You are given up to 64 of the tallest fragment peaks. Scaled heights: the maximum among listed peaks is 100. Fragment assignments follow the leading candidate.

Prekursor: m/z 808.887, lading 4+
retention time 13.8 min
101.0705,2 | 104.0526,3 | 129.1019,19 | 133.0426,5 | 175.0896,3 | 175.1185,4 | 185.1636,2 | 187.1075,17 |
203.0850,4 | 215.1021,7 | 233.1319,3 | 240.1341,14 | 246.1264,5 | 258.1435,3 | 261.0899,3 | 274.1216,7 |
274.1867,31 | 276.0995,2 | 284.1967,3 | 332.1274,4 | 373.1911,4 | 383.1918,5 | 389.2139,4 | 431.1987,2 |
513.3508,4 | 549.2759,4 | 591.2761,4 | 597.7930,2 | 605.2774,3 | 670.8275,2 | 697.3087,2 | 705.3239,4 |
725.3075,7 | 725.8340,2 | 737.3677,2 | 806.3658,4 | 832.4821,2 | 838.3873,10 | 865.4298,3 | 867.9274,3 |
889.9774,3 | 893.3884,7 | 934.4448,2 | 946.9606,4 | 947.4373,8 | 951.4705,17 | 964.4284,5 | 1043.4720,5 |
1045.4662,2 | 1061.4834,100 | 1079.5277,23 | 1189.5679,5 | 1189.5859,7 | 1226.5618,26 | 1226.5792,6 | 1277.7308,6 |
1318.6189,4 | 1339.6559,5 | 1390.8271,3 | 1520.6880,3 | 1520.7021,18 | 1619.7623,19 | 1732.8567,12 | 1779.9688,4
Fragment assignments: {"y1": 175.1185, "y2": 274.1867, "y3": 389.2139, "y5": 591.2761, "y6": 705.3239, "y7": 806.3658, "y8": 893.3884, "y9": 964.4284, "y10": 1061.4834, "y11": 1189.5859, "y12": 1318.6189, "y14": 1520.7021, "y15": 1619.7623, "y16": 1732.8567, "y17++": 946.9606, "b2": 215.1021, "b6": 725.3075, "b7": 838.3873, "b8": 951.4705, "b9": 1079.5277, "b10": 1226.5618, "b11": 1339.6559, "y10-H2O": 1043.4720, "b8-NH3": 934.4448, "b10-NH3++": 605.2774, "a2": 187.1075, "a6": 697.3087, "internal-AM-CO": 175.0896, "internal-AM": 203.0850, "internal-EK-H2O": 240.1341, "internal-LC[+57.0215]-CO": 246.1264, "internal-EK": 258.1435, "internal-ME": 261.0899, "internal-LC[+57.0215]": 274.1216, "internal-QM[+15.9949]": 276.0995, "internal-LVA": 284.1967, "internal-AME": 332.1274, "internal-C[+57.0215]LV": 373.1911, "internal-VAME": 431.1987, "Q immonium": 101.0705, "M immonium": 104.0526, "C(cam) immonium": 133.0426}
Call: DVMQNHLLQM[+15.9949]LC[+57.0215]LVAMEKPASTNSDDVR via the M+1 peak, probable
PTMs: oxidation on M10 and carbamidomethylation on C12
Matched intensity: 82%
Backbone bonds with an ion: 21 of 27
Measured neutral mass: 3231.519 Da (M+1 peak)
Residues whose order the peaks leave open: D1-V2, M3-H6, A15-M16, S24-D25

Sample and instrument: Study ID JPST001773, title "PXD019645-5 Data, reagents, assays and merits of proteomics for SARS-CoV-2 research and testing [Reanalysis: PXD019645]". Protein digestion was performed with trypsin. Note that the instrument was Orbitrap Fusion Lumos.